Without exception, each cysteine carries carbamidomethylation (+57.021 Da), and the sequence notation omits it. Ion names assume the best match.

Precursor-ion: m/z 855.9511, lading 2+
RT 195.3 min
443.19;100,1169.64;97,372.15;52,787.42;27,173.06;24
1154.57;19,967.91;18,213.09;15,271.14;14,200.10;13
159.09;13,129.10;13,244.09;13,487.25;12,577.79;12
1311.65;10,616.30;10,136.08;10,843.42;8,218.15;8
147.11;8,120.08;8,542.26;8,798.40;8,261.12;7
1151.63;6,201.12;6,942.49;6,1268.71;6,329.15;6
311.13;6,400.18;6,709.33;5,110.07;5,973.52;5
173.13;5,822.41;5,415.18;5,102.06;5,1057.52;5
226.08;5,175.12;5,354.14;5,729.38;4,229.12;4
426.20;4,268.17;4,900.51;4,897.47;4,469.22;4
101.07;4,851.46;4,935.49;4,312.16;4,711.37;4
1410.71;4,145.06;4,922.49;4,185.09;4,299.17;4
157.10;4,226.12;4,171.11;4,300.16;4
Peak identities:
| m/z | ion |
|---|---|
| 147.11 | y1 |
| 787.42 | y7 |
| 900.51 | y8 |
| 1169.64 | y11 |
| 1268.71 | y12 |
| 173.06 | b1 |
| 244.09 | b2 |
| 372.15 | b3 |
| 443.19 | b4 |
| 542.26 | b5 |
| 129.10 | y1-18 |
| 1151.63 | y11-18 |
| 226.08 | b2-18 |
| 354.14 | b3-18 |
| 145.06 | a1 |
| 171.11 | int(AV) |
| 200.10 | int(AQ) |
| 268.17 | int(AVP) |
| 271.14 | int(AQA) |
| 299.17 | int(QAV) |
| 101.07 | imm(Q) |
| 102.06 | imm(E) |
What it could be:
  [Carbamyl]-EAQAVPATLPELEATK | firm, 98%
Molecular formula: C74H123N19O27
Theoretical neutral mass: 1709.8836 Da
Bonds covered: 8 of 15

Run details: Sample species: Homo sapiens. Sample conditions: material: cell line; strain: KURAMOCHI. Digestion: trypsin. Fragmentation used: HCD.